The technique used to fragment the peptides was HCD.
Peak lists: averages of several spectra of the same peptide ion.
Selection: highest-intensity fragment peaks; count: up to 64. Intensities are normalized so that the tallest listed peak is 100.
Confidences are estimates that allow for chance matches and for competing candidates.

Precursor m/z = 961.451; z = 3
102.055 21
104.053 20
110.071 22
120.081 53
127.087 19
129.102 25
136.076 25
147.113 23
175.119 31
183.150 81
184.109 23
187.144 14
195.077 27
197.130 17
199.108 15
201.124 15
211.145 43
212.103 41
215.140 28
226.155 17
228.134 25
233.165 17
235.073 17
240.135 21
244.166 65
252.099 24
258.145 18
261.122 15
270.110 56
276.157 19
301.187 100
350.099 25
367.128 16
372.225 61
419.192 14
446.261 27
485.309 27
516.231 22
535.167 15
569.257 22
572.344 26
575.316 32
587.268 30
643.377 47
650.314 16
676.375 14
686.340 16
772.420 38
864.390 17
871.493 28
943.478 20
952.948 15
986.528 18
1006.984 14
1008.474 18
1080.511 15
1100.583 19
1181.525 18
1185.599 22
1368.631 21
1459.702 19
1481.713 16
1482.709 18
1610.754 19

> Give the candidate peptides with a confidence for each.
NPGDEPIFTSTLELDMNDVEASLAGPK + a sodium ion in place of a proton (+21.982 Da) (site open) (0.99)

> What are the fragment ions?
147.113: y1+ +K, 244.166: y2+ +P, 301.187: y3+ +G, 372.225: y4+ +A, 485.309: y5+ +L, 572.344: y6+ +S, 643.377: y7+ +A, 772.420: y8+ +E, 871.493: y9+ +V, 986.528: y10+ +D, 1100.583: y11+ +N, 1459.702: y14+ +LDM, 1610.754: y15+ +E[Cation:Na], 1006.984: y19++, 1080.511: y20++ +F, 1185.599: y22++ +PI, 212.103: b2+ +NP, 129.102: y1-H2O+, 226.155: y2-H2O+, 195.077: b2-NH3+, 252.099: b3-NH3+, 367.128: b4-NH3+, 184.109: a2+, 183.150: int(PI-CO), 187.144: int(TL-CO), 197.130: int(TL-H2O), 201.124: int(SL), 211.145: int(PI), 215.140: int(TL), 270.110: int(PGD), 102.055: imm. E, 104.053: imm. M, 120.081: imm. F

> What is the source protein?
Aconitate hydratase A (acnA, P25516), residues 352 to 378.

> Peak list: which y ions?
y1, y2, y3, y4, y5, y6, y7, y8, y9, y10, y11, y14, y15, y19, y20 and y22.

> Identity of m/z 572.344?
Peak at m/z 572.344, assigned y6+: the last 6 residues (SLAGPK), charge 1+.